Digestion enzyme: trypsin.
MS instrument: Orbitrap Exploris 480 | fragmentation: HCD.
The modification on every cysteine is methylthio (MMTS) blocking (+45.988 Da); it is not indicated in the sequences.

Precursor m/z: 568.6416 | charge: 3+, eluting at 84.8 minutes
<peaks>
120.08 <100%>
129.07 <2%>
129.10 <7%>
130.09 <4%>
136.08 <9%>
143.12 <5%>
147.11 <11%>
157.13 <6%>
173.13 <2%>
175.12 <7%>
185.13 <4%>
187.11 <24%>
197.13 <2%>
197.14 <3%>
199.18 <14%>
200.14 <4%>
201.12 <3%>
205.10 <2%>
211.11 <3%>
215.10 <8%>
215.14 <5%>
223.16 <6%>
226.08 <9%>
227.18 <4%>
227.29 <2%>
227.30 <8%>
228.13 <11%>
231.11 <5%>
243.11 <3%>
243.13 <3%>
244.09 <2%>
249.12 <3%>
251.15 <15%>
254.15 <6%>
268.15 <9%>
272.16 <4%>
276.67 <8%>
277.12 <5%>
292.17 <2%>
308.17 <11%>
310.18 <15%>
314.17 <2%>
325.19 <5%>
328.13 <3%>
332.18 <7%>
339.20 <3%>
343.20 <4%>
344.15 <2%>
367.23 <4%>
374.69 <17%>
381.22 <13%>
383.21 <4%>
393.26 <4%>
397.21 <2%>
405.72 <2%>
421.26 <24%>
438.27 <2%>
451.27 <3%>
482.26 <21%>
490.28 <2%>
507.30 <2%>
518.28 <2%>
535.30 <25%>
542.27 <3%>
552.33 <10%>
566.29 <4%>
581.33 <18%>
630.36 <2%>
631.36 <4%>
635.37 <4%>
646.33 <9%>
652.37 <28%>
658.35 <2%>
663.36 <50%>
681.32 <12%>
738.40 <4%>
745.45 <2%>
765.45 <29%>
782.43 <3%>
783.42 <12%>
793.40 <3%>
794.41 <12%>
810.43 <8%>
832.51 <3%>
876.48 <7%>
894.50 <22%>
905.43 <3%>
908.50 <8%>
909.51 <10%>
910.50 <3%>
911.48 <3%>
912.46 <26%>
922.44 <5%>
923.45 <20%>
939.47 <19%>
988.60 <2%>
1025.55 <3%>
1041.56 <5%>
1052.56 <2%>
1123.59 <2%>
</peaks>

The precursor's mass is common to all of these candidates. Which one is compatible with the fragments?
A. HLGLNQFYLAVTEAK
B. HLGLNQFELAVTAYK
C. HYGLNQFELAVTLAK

Which one? B, HLGLNQFELAVTAYK.

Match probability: 0.99
Peaks accounted for:
- y1+, 147.11
- y2+, 310.18
- y3+, 381.22
- y4+, 482.26
- y5+, 581.33
- y6+, 652.37
- y7+, 765.45
- y8+, 894.50
- y9+, 1041.56
- b2+, 251.15
- b3+, 308.17
- b4+, 421.26
- b5+, 535.30
- b5++, 268.15
- b6+, 663.36
- b6++, 332.18
- b7+, 810.43
- b7++, 405.72
- b8+, 939.47
- b9+, 1052.56
- b10+, 1123.59
- y1-H2O+, 129.10
- y1-NH3+, 130.09
- y2-H2O+, 292.17
- y8-H2O+, 876.48
- b6-NH3+, 646.33
- b7-NH3+, 793.40
- b7-NH3++, 397.21
- b8-NH3+, 922.44
- a2+, 223.16
- a4+, 393.26
- a5+, 507.30
- a6+, 635.37
- a7+, 782.43
- a8+, 911.48
- LA-CO internal, 157.13
- VT-CO internal, 173.13
- LA internal, 185.13
- LN-CO internal, 200.14
- VT internal, 201.12
- EL-CO internal, 215.14
- LN internal, 228.13
- NQ internal, 243.11
- EL internal, 243.13
- FE-CO internal, 249.12
- AVT-H2O internal, 254.15
- AVT internal, 272.16
- FE internal, 277.12
- ELA internal, 314.17
- AVTA internal, 343.20
- immonium F, 120.08
- immonium Y, 136.08